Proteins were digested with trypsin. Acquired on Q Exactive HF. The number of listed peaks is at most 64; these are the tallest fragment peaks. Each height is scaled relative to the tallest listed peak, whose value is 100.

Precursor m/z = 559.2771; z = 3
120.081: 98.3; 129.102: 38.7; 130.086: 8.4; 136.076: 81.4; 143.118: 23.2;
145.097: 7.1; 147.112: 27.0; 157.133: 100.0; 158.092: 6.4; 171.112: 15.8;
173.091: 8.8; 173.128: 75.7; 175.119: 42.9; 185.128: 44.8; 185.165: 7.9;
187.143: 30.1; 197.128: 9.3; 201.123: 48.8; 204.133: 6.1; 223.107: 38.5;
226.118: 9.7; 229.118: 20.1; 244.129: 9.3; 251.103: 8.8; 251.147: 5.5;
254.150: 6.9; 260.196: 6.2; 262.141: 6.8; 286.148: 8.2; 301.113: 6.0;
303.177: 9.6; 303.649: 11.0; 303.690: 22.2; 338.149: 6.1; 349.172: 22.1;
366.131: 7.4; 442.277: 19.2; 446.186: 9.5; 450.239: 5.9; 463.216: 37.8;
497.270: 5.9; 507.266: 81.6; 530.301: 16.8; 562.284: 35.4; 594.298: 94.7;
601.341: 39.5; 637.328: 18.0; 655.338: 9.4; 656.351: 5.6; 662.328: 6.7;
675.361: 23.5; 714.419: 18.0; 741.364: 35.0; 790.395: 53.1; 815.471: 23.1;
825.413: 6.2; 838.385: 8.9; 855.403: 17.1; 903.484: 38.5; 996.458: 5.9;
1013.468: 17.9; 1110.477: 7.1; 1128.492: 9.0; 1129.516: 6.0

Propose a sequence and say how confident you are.
AIISYDGTNFSGFQR
Match confidence: probable
Not ruled out: none

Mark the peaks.
* 175.119 = y1
* 303.177 = y2
* 450.239 = y3
* 507.266 = y4
* 594.298 = y5
* 741.364 = y6
* 855.403 = y7
* 1013.468 = y9
* 1128.492 = y10
* 185.128 = b2
* 158.092 = y1-NH3
* 286.148 = y2-NH3
* 838.385 = y7-NH3
* 996.458 = y9-NH3
* 1110.477 = y10-H2O
* 530.301 = b5-H2O
* 157.133 = a2
* 173.128 = int. IS-CO
* 201.123 = int. IS
* 223.107 = int. SY-CO
* 251.103 = int. SY
* 366.131 = int. SYD
* 120.081 = imm(F)
* 136.076 = imm(Y)
Likely co-fragmented peptide: VATAATASVLDIVNSDK/3 at m/z 558.97, with y1 147.112, b2 171.112, y3 349.172, y4 463.216, y5 562.284, y6 675.361, y7 790.395